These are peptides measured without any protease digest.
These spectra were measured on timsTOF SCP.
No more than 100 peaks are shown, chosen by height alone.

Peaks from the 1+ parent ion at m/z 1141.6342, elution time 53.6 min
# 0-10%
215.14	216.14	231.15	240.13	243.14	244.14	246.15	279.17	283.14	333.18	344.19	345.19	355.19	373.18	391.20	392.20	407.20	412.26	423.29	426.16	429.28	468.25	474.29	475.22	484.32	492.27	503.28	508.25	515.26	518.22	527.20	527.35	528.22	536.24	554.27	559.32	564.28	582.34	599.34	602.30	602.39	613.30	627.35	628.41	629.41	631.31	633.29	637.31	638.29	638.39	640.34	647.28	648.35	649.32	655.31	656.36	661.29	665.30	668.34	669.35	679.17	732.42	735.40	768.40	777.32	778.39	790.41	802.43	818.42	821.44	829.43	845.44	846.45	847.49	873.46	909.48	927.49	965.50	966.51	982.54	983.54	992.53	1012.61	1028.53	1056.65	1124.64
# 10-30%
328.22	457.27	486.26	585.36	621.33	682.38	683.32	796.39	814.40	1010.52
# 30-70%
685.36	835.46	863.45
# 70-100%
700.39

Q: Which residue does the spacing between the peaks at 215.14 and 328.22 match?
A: Delta = 113.08; match: leucine or isoleucine (L/I) (residue mass 113.08).

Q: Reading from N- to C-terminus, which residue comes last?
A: Leucine or isoleucine, L/I.

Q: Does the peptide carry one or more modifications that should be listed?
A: None.

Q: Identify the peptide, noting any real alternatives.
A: TLLEKDYFL, 99%

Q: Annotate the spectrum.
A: 700.39 is b6, 863.45 is b7, 685.36 is y5, 835.46 is a7, 682.38 is b6-H2O, 814.40 is y6, 457.27 is b4, 328.22 is b3, 796.39 is y6-H2O, 1010.52 is b8, 486.26 is int. LEKD, 585.36 is b5, 536.24 is int. EKDY, 554.27 is int. KDYF, 407.20 is int. KDY, 215.14 is b2, 927.49 is y7, 243.14 is int. LE, 426.16 is int. DYF, 429.28 is a4, 982.54 is a8, 484.32 is int. LLEK, 983.54 is a8 iso1, 279.17 is y2, 909.48 is y7-H2O, 845.44 is b7-H2O, 216.14 is b2 iso1, 992.53 is b8-H2O

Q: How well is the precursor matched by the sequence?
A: Calc. m/z 1141.6140, error +17.7 ppm.

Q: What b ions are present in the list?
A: b2, b3, b4, b5, b6, b7 and b8.

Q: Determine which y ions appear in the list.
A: y2, y5, y6 and y7.

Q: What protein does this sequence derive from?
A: Serine/threonine-protein phosphatase 4 regulatory subunit 1 (PPP4R1, Q8TF05), residues 892 to 900.